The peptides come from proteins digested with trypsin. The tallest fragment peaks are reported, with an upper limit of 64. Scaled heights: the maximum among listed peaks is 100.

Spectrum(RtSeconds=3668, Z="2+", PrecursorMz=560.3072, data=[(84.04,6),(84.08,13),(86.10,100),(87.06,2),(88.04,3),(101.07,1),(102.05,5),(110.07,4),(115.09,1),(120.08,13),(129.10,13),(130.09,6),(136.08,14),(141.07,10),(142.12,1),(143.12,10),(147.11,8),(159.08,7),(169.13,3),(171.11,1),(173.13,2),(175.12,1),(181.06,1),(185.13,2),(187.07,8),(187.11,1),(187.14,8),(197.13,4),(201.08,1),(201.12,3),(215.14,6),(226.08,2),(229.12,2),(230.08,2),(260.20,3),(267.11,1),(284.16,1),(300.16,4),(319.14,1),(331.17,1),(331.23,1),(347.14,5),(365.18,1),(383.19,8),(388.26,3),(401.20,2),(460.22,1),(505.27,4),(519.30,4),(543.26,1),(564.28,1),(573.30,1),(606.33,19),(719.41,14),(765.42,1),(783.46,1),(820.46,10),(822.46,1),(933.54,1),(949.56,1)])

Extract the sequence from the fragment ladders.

Charge 2+ and m/z 560.3072 put the neutral mass of the precursor at 1118.600 Da.

Start at 19.018 (water plus a proton) and follow the y series from the C-terminus:
y1 147.11: +128.09 = K
y2 260.20: +113.09 = L/I
y3 331.23: +71.03 = A
y4 388.26: +57.03 = G
y5 519.30: +131.04 = M
y6 606.33: +87.03 = S
y7 719.41: +113.08 = L/I
y8 820.46: +101.05 = T
y9 933.54: +113.08 = L/I
Subtracting the last y ion from MH+: 186.07 = a gap that may be W, or A + D, or E + G (this step gives no order)

b series | from N-terminus | start H+ (1.007):
b? 187.07: +186.06 = a gap that may be W, or A + D, or E + G (this step gives no order)
b? 300.16: +113.09 = L/I
b? 401.20: +101.04 = T

The steps fix <186.06>LTLSMGALK, where a mass stands for residues that they leave open. I and L are not distinguished.

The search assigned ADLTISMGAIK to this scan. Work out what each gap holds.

AD weighs 186.064, for the gap of 186.06.
The whole peptide comes to 1118.601 Da, against 1118.600 measured.

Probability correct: 0.99
Fragment annotation: 84.08 [imm K-NH3]; 86.10 [imm L/I]; 88.04 [imm D]; 129.10 [y1-H2O]; 130.09 [y1-NH3]; 147.11 [y1]; 159.08 [a2]; 173.13 [int. IS-CO]; 185.13 [int. AI]; 187.07 [b2]; 187.14 [int. LT-CO]; 197.13 [int. LT-H2O]; 201.12 [int. IS]; 215.14 [int. LT]; 229.12 [int. DL]; 260.20 [y2]; 300.16 [b3]; 331.23 [y3]; 347.14 [int. SMGA]; 383.19 [b4-H2O]; 388.26 [y4]; 401.20 [b4]; 519.30 [y5]; 606.33 [y6]; 719.41 [y7]; 820.46 [y8]; 933.54 [y9]